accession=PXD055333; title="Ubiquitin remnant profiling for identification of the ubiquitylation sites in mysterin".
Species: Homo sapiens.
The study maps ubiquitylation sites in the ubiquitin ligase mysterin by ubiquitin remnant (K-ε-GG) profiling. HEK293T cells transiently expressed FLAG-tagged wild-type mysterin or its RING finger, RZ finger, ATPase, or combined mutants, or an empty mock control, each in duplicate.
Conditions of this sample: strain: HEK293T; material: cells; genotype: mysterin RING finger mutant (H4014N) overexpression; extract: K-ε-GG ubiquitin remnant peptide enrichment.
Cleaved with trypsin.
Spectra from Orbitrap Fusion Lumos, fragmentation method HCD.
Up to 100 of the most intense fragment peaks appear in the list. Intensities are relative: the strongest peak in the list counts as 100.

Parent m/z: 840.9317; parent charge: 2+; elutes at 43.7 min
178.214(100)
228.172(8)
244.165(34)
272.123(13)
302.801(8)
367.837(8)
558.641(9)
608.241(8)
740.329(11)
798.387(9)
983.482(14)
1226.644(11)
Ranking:
* AAELAK(gg)GQGPGEVDPK (90%)
Share of listed intensity explained: 30%
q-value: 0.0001
Protein's organism: Homo sapiens
Observed mass: 1679.849 Da
Stretches of unproven order: A1-E3, L4-K6, G7-Q8, G9-D14, P15-K16
Explained peaks: y2 (244.165), y8 (798.387), y10 (983.482), b3 (272.123)